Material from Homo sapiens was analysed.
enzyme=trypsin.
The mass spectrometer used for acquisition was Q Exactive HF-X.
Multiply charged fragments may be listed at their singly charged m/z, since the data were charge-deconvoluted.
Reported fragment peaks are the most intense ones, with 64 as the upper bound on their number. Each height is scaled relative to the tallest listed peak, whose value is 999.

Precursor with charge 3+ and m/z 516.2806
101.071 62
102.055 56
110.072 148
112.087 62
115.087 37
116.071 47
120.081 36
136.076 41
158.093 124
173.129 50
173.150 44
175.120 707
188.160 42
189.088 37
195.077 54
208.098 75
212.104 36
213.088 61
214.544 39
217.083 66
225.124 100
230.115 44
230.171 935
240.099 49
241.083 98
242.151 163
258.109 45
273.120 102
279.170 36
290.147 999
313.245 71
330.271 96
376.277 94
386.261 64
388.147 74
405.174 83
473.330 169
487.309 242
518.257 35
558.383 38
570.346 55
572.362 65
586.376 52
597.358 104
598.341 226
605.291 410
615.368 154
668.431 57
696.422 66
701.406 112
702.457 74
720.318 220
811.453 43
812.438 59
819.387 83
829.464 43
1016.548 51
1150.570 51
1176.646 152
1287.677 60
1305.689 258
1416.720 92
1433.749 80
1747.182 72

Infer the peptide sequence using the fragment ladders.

Precursor neutral mass is 1545.820 Da (m/z 516.2806, charge state 3+).

Series: y; read from: C-terminus; start: water plus a proton (19.018):
y1 175.120: +156.102 = R
y2 290.147: +115.027 = D
y3 405.174: +115.027 = D
y4 518.257: +113.083 = L/I
y5 605.291: +87.034 = S
y6 720.318: +115.027 = D
y7 819.387: +99.069 = V
y8 1176.646: +357.259 = K(+229.16)
y9 1305.689: +129.043 = E
y10 1433.749: +128.060 = Q
Mass difference, last y ion to MH+: 113.08 = L/I

This spectrum was matched to IQEK[+229.1629]VDSIDDR, which has a computed mass of 1545.820 Da. These steps cannot tell L from I.

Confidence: 99%
Peak annotations: 101.071 is imm Q, 102.055 is imm E, 112.087 is imm R-NH3, 158.093 is y1-NH3, 175.120 is y1, 225.124 is b2-NH3, 230.115 is internal QE-CO, 230.171 is tag ion, 240.099 is internal QE-H2O, 242.151 is b2, 258.109 is internal QE, 273.120 is y2-NH3, 290.147 is y2, 388.147 is y3-NH3, 405.174 is y3, 487.309 is internal EK[+229.1629], 518.257 is y4, 572.362 is internal K[+229.1629]VD, 586.376 is internal EK[+229.1629]V, 597.358 is internal QEK[+229.1629]-H2O, 605.291 is y5, 615.368 is internal QEK[+229.1629], 701.406 is internal EK[+229.1629]VD, 720.318 is y6, 819.387 is y7, 1176.646 is y8, 1287.677 is y9-H2O, 1305.689 is y9, 1416.720 is y10-NH3, 1433.749 is y10